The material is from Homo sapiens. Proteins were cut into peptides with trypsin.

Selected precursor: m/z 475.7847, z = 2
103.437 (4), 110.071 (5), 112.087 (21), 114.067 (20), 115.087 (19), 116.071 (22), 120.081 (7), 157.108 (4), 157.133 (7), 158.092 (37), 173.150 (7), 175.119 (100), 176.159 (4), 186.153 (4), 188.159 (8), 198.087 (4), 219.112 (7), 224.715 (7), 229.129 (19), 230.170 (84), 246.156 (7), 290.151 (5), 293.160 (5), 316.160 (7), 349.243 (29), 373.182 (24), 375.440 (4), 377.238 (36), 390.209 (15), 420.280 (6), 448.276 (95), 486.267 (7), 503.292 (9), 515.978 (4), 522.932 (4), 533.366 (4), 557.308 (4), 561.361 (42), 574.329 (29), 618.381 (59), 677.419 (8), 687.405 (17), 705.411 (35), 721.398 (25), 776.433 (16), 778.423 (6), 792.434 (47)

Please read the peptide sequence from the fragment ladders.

Since the precursor at m/z 475.7847 has charge 2+, its neutral mass is 949.555 Da.

In the y series, reading runs from the C-terminus and begins at water plus a proton (19.018):
y1 175.119: +156.101 = R
y2 246.156: +71.037 = A
y4 390.209: +144.053 = perhaps G + S (order unknown)
y5 503.292: +113.083 = L/I
y6 574.329: +71.037 = A
Intact peptide (MH+) less the final y ion: 376.23 = F with the terminal +229.16

From a start of one proton (1.007), the b ions read from the N-terminal end:
b1 377.238: +376.231 = F with the terminal +229.16
b2 448.276: +71.038 = A
b3 561.361: +113.085 = L/I
b4 618.381: +57.020 = G
b5 705.411: +87.030 = S
Step from the last b ion to MH+ less water: 227.14 = perhaps A + R, or L/I + N, or Q + V (order unknown)

The matched peptide is [TMT6plex]-FAIGSAR, calculated mass 949.555 Da. Telling L from I takes more than these masses.

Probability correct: 0.98
Fragment annotation: 112.087 [R-NH3 immonium] | 120.081 [F immonium] | 157.108 [y1-H2O+] | 158.092 [y1-NH3+] | 175.119 [y1+] | 229.129 [y2-NH3+] | 230.170 [intact tag] | 246.156 [y2+] | 316.160 [y3-NH3+] | 349.243 [a1+] | 373.182 [y4-NH3+] | 377.238 [b1+] | 390.209 [y4+] | 420.280 [a2+] | 448.276 [b2+] | 486.267 [y5-NH3+] | 503.292 [y5+] | 533.366 [a3+] | 557.308 [y6-NH3+] | 561.361 [b3+] | 574.329 [y6+] | 618.381 [b4+] | 677.419 [a5+] | 687.405 [b5-H2O+] | 705.411 [b5+]